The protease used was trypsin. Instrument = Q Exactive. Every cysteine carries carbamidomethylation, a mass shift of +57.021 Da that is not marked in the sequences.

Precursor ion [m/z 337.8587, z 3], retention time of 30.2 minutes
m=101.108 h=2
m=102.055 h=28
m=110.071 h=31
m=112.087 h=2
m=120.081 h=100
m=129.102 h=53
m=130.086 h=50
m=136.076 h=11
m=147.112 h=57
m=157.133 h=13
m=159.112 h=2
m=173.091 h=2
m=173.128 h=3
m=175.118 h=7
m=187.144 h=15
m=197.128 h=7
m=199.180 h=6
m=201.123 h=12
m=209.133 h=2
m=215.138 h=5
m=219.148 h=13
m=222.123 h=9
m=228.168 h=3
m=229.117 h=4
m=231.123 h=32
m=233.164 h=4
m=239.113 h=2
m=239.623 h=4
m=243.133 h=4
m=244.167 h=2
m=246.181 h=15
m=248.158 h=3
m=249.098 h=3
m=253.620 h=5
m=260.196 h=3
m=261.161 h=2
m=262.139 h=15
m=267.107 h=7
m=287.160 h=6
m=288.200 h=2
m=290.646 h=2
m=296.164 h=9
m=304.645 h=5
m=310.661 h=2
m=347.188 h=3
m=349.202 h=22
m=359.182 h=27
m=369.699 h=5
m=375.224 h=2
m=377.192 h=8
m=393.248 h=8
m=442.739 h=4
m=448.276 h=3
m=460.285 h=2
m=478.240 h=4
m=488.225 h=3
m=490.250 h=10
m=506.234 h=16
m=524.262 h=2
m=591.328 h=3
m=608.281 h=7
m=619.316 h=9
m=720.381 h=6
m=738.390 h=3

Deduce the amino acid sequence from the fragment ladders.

The 3+ precursor at m/z 337.8587 corresponds to a neutral mass of 1010.554 Da.

y series, read from the C-terminus, starting from water plus a proton (19.018):
y1 147.112: +128.094 = K
y2 246.181: +99.069 = V
y3 393.248: +147.067 = F
The whole peptide (MH+) lies 618.31 above the last y ion, matching a gap, not read here

b ions in order from the N-terminus, measured from a proton (1.007):
b 377.192: +376.185 = a gap, not read here
b 506.234: +129.042 = E
b 619.316: +113.082 = L/I
From the last b ion to the whole peptide (MH+ - H2O): 374.23 = a gap, not read here

These singly charged ions give only part of the sequence: <gap 376.185>ELFVK. Read L as L or I.

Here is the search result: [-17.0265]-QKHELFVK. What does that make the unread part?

376.185: [-17.0265]-QKH, 376.186 by calculation
Peptide mass: 1010.555 Da (calculated).

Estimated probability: 0.99
Fragment annotation:
- imm(K), 101.108
- imm(E), 102.055
- imm(H), 110.071
- imm(F), 120.081
- y1-H2O, 129.102
- y1-NH3, 130.086
- y1, 147.112
- y3(2+), 197.128
- EL-CO internal, 215.138
- b2-H2O, 222.123
- y2-H2O, 228.168
- LF-CO internal, 233.164
- HE-CO internal, 239.113
- EL internal, 243.133
- y2, 246.181
- HE-H2O internal, 249.098
- b4(2+), 253.620
- LF internal, 261.161
- HE internal, 267.107
- b3-H2O, 359.182
- b3, 377.192
- y3, 393.248
- a4, 478.240
- b4-H2O, 488.225
- b4, 506.234
- b5, 619.316